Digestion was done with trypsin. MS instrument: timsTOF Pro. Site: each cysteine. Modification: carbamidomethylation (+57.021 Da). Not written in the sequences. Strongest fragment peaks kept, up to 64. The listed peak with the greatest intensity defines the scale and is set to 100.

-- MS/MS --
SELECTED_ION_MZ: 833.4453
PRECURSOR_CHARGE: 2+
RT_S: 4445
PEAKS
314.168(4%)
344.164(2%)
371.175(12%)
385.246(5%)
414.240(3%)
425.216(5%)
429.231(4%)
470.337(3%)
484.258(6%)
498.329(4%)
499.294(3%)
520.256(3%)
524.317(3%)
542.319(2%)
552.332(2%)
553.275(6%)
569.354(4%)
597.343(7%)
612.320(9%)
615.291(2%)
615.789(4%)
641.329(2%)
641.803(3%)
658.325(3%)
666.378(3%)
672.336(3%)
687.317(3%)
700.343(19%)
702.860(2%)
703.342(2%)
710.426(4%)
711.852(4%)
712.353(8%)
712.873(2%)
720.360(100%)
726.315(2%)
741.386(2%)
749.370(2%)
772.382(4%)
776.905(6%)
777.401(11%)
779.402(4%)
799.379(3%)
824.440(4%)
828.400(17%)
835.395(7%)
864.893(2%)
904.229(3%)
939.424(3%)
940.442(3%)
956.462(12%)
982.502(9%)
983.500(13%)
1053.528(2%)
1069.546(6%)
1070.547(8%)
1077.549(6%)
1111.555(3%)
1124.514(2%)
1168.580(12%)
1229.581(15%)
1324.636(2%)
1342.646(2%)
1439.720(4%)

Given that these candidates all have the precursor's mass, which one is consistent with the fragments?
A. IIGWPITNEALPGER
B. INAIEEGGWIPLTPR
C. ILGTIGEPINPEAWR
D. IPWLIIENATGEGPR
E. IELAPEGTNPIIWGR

C
Ion matches (b and y): 3 for A, 1 for B, 11 for C, 1 for D and 2 for E.

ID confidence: 90%
Annotated peaks: y2-NH3 (344.164); b4 (385.246); b5 (498.329); y11++ (641.329); y5 (658.325); b7-H2O (666.378); y13-NH3++ (711.852); y13++ (720.360); y6 (772.382); y14++ (776.905); y14++ isotope (777.401); p-H2O++ (824.440); y8 (982.502); y9 (1111.555); y10 (1168.580); y13 (1439.720)